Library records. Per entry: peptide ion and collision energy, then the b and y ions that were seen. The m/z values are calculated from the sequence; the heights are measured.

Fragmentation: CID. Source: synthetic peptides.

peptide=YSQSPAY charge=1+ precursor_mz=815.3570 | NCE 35
251.103/2% "b2"
253.118/2% "y2"
350.171/100% "y3"
379.161/3% "b3"
437.203/40% "y4"
466.193/46% "b4"
563.246/8% "b5"
565.262/15% "y5"
634.283/61% "b6"
652.294/6% "y6"

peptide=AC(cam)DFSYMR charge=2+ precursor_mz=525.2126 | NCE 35
175.119/4% "y1"
232.075/20% "b2"
306.159/6% "y2"
347.102/14% "b3"
469.223/11% "y3"
489.694/19% "y7++"
494.170/8% "b4"
556.255/22% "y4"
581.202/4% "b5"
703.323/28% "y5"
744.266/3% "b6"
818.350/100% "y6"
875.306/5% "b7"

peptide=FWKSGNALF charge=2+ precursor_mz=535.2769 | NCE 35
166.086/19% "y1"
279.170/14% "y2"
334.155/64% "b2"
350.207/2% "y3"
396.195/17% "b7++"
452.737/93% "b8++"
462.250/28% "b3"
464.250/1% "y4"
521.272/2% "y5"
549.282/2% "b4"
606.303/2% "b5"
608.304/16% "y6"
720.346/8% "b6"
736.399/100% "y7"
791.383/42% "b7"
904.468/61% "b8"
922.478/8% "y8"

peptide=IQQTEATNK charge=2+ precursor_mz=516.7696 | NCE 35
242.150/28% "b2"
261.156/2% "y2"
362.203/5% "y3"
370.208/7% "b3"
396.198/6% "y7++"
433.241/11% "y4"
460.228/12% "y8++"
471.256/11% "b4"
562.283/7% "y5"
600.299/5% "b5"
663.331/22% "y6"
671.336/2% "b6"
772.384/3% "b7"
791.389/100% "y7"
886.427/2% "b8"
919.448/3% "y8"

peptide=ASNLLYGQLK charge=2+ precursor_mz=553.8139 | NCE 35
260.197/5% "y2"
273.119/10% "b3"
386.203/24% "b4"
388.255/5% "y3"
445.277/48% "y4"
474.779/16% "y8++"
499.287/38% "b5"
518.295/4% "y9++"
608.340/100% "y5"
662.351/22% "b6"
719.372/3% "b7"
721.424/85% "y6"
834.508/14% "y7"
847.431/5% "b8"
948.551/8% "y8"
960.515/8% "b9"